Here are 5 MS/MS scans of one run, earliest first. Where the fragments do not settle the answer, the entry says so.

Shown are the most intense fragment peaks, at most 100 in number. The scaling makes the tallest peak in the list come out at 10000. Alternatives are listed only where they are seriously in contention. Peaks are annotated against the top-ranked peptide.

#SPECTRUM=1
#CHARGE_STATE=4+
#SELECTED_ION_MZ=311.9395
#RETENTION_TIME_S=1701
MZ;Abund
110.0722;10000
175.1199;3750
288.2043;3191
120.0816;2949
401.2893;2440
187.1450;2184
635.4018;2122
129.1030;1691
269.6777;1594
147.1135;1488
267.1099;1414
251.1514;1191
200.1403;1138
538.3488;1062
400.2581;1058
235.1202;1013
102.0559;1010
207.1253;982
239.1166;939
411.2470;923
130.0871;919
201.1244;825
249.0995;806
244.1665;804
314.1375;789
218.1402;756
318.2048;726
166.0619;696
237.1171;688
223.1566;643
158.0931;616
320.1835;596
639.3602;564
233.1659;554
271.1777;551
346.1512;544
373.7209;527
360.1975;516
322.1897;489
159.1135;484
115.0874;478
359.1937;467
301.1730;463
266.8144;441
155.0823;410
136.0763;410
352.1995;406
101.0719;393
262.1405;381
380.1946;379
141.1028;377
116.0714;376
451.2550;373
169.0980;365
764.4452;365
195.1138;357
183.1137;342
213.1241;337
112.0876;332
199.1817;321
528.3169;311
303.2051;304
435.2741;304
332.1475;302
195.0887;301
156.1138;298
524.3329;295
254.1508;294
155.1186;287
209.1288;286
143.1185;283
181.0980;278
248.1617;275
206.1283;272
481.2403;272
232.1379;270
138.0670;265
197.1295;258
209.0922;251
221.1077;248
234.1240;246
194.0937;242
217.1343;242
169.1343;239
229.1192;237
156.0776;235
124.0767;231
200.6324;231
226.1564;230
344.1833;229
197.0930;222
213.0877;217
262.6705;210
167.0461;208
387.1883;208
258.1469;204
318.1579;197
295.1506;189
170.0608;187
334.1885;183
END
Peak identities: 175.1199 = y1 +R, 288.2043 = y2 +L, 401.2893 = y3 +I, 538.3488 = y4 +H, 269.6777 = y4^2+, 635.4018 = y5 +P, 318.2048 = y5^2+, 764.4452 = y6 +E, 451.2550 = y7^2+ +H, 301.1730 = y7^3+, 158.0931 = y1-NH3, 271.1777 = y2-NH3, 373.7209 = y6-H2O^2+, 213.1241 = b2-NH3, 232.1379 = b4-NH3^2+, 334.1885 = internal-TLH-H2O, 352.1995 = internal-TLH, 380.1946 = internal-LHE, 481.2403 = internal-TLHE, 102.0559 = imm. E, 110.0722 = imm. H, 112.0876 = imm. R-NH3
Assignment: KTLHEPHILR selected as M+1
Assignment confidence: 99%
Modified residues: none
Explained intensity: 42%
Order taken from the database: K1-L3

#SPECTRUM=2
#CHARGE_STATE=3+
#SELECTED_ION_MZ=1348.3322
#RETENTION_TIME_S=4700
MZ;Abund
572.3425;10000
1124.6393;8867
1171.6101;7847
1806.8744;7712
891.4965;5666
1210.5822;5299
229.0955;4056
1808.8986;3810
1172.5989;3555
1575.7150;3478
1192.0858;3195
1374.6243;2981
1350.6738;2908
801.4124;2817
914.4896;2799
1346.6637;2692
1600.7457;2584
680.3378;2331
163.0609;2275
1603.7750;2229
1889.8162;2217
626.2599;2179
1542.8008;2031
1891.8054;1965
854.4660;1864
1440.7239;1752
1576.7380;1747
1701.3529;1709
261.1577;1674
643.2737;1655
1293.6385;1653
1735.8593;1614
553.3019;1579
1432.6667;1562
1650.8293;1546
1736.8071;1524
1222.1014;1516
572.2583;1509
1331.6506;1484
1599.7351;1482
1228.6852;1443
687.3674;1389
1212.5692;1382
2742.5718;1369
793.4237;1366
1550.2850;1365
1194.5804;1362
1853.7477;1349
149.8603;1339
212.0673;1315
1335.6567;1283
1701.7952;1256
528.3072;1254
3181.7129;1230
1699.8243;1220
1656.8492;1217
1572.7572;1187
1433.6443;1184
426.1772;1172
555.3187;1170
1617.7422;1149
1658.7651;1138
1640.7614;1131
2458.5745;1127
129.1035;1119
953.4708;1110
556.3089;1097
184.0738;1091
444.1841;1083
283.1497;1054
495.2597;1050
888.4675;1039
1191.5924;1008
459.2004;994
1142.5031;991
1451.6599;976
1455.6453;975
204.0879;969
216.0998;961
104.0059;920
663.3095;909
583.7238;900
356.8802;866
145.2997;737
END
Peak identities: 261.1577 = y2 +NK, 572.3425 = y5 +PTL, 687.3674 = y6 +D, 801.4124 = y7 +N, 914.4896 = y8 +I, 1124.6393 = y10 +PI, 1656.8492 = y15, 1222.1014 = y23^2+, 1550.2850 = y29^2+, 1735.8593 = y33^2+, 229.0955 = b2 +NN, 444.1841 = b4 +SQ, 643.2737 = b6 +QA, 1374.6243 = b13, 1599.7351 = b15 +PQ, 129.1035 = y1-H2O, 555.3187 = y5-NH3, 212.0673 = b2-NH3, 426.1772 = b4-H2O, 626.2599 = b6-NH3, 553.3019 = internal-PIIND, 1600.7457 = b15 13C
Assignment: NNSQQATAQSTSRPQPSPAFN[+0.9840]TADTSTQPIINDPTLNK selected as M+1
Assignment confidence: 70%
Alternatives: NNSQQATAQSTSRPQPSPAFNTADTSTQ[+0.9840]PIINDPTLNK selected as M+1 - 15%

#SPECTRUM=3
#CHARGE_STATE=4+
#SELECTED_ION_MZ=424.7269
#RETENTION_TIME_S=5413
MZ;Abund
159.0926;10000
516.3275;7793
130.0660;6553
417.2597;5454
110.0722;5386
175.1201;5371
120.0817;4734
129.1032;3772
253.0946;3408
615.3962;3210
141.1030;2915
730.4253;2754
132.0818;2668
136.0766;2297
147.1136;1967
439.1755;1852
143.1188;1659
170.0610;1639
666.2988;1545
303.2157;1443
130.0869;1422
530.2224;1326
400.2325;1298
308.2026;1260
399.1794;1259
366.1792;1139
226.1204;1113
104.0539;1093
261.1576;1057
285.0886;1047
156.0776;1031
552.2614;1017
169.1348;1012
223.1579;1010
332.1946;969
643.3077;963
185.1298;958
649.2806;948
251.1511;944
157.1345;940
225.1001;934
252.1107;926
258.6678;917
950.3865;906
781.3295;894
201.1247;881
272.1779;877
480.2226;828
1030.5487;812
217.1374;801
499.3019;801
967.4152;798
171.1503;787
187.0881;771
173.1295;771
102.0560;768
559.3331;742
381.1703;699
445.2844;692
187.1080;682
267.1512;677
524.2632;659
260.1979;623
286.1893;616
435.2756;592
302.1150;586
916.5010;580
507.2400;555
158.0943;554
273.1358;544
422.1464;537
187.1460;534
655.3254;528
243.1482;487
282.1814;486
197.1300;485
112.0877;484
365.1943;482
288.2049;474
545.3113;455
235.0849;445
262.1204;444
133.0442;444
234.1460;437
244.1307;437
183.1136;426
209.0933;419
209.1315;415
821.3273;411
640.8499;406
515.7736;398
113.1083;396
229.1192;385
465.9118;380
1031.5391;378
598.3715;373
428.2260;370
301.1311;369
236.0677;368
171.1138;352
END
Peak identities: 175.1201 = y1 +R, 303.2157 = y2 +K, 417.2597 = y3 +N, 209.1315 = y3^2+, 516.3275 = y4 +V, 258.6678 = y4^2+, 615.3962 = y5 +V, 308.2026 = y5^2+, 730.4253 = y6 +D, 916.5010 = y7 +W, 1030.5487 = y8 +N, 515.7736 = y8^2+, 640.8499 = y10^2+ +HI, 465.9118 = y11^3+ +D, 552.2614 = b4, 158.0943 = y1-NH3, 286.1893 = y2-NH3, 400.2325 = y3-NH3, 499.3019 = y4-NH3, 598.3715 = y5-NH3, 272.1779 = a2, 524.2632 = a4, 365.1943 = internal-HIN, 366.1792 = internal-DHI, 439.1755 = internal-WDH, 480.2226 = internal-DHIN, 110.0722 = imm. H, 112.0877 = imm. R-NH3, 159.0926 = imm. W
Assignment: LWDHINWDVVNKR selected as M+1
Assignment confidence: 99%
Modified residues: none
Explained intensity: 43%
Order taken from the database: L1-W2

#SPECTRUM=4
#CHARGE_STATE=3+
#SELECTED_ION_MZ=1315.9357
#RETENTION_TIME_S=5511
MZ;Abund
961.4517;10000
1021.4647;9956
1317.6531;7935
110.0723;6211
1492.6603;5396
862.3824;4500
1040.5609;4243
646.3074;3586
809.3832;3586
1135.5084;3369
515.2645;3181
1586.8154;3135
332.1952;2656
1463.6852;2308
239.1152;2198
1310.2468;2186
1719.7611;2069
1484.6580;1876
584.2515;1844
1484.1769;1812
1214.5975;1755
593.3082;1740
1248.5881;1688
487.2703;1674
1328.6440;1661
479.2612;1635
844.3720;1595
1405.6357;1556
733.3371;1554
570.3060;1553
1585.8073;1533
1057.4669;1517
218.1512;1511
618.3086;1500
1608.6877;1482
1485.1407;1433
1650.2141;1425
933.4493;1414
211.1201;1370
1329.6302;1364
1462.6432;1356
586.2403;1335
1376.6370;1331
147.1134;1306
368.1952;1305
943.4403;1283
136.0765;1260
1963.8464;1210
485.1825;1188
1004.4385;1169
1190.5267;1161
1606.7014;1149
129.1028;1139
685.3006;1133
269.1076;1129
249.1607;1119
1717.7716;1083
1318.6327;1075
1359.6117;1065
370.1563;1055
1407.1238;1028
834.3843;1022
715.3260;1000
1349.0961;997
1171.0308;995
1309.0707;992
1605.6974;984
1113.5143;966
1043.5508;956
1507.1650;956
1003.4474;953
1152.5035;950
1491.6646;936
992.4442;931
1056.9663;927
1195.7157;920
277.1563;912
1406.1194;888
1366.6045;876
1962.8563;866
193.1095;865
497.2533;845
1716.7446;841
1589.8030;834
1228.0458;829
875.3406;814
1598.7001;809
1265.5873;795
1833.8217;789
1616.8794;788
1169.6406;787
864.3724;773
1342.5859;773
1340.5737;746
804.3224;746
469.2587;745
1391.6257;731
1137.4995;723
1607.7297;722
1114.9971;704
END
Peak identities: 147.1134 = y1 +K, 218.1512 = y2 +A, 332.1952 = y3 +N, 479.2612 = y4 +F, 593.3082 = y5 +N, 809.3832 = y7 +SE, 1021.4647 = y9 +PD, 1135.5084 = y10 +N, 1248.5881 = y11 +L, 1376.6370 = y12 +Q, 1491.6646 = y13 +D, 1605.6974 = y14 +N, 1719.7611 = y15 +N, 1309.0707 = y22^2+, 1492.6603 = y26^2+, 1606.7014 = y28^2+ +EV, 1650.2141 = y29^2+ +S, 277.1563 = b2 +YL, 515.2645 = b4 +TH, 646.3074 = b5 +M, 733.3371 = b6 +S, 862.3824 = b7 +E, 961.4517 = b8 +V, 1214.5975 = b11 +PGV, 1328.6440 = b12 +N, 1717.7716 = b15 +PYE, 992.4442 = b17^2+ +HE, 1056.9663 = b18^2+ +E, 1113.5143 = b19^2+ +I, 1349.0961 = b23^2+, 1405.6357 = b24^2+ +L, 1462.6432 = b25^2+ +N, 129.1028 = y1-H2O, 1003.4474 = y9-H2O, 1004.4385 = y9-NH3, 1359.6117 = y12-NH3, 1407.1238 = y24-NH3^2+, 1484.1769 = y26-NH3^2+, 497.2533 = b4-H2O, 715.3260 = b6-H2O, 844.3720 = b7-H2O, 943.4403 = b8-H2O, 1340.5737 = b23-NH3^2+, 249.1607 = a2, 487.2703 = a4, 618.3086 = a5, 834.3843 = a7, 933.4493 = a8, 211.1201 = internal-TH-CO, 239.1152 = internal-TH, 269.1076 = internal-HM, 368.1952 = internal-PGVN, 370.1563 = internal-THM, 485.1825 = internal-HMSE, 110.0723 = imm. H, 136.0765 = imm. Y, 1057.4669 = b18^2+ 13C
Assignment: YLTHMSEVPGVNPYEHEEINNDQLNPDSENFNAK selected as M+1
Assignment confidence: 99%
Modified residues: none
Explained intensity: 66%
Order taken from the database: Y1-L2, T3-H4, P9-V11, P13-E15, H16-E17, P26-D27, S28-E29

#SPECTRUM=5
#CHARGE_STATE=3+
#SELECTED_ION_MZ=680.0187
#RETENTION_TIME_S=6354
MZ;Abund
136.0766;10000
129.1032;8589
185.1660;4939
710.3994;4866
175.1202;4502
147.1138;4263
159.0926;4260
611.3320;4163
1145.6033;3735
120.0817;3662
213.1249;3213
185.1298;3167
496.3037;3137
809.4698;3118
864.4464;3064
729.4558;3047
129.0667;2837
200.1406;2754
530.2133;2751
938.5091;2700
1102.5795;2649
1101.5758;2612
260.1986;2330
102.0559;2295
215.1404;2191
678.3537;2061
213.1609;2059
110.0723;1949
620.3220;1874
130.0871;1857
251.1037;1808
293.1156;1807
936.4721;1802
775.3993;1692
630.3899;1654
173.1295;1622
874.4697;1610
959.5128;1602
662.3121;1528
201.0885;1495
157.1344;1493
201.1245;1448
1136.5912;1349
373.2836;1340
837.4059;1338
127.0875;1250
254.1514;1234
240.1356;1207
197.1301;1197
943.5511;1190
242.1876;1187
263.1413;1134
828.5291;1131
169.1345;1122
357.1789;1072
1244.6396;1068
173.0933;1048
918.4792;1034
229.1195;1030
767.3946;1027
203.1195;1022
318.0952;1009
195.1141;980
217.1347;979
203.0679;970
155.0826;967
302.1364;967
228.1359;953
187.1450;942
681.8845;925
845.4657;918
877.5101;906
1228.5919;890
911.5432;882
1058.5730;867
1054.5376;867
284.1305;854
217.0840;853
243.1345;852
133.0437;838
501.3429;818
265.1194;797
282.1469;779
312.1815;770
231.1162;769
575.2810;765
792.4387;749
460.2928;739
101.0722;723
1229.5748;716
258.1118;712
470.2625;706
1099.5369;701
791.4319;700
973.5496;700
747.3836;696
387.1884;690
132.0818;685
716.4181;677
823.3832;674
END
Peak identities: 175.1202 = y1 +R, 312.1815 = y2 +H, 496.3037 = y4 +AL, 611.3320 = y5 +D, 710.3994 = y6 +V, 809.4698 = y7 +V, 938.5091 = y8 +E, 1101.5758 = y9 +Y, 242.1876 = b2 +IK, 837.4059 = b7, 936.4721 = b8 +V, 1099.5369 = b9 +Y, 1228.5919 = b10 +E, 792.4387 = y7-NH3, 102.0559 = imm. E, 110.0723 = imm. H, 136.0766 = imm. Y, 1102.5795 = y9 13C
Assignment: IKESESYVYEVVDALHR selected as M+1
Assignment confidence: 99%
Modified residues: none
Explained intensity: 28%
Order taken from the database: I1-K2, E3-Y7, A14-L15

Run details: The sample derives from Candida albicans. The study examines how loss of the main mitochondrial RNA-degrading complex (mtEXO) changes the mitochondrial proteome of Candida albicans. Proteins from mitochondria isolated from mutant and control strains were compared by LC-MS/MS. Sample conditions: material: isolated mitochondria; extract: FASP trypsin digest. Digest: trypsin. Fragment spectra were generated by HCD and measured on LTQ Orbitrap Elite.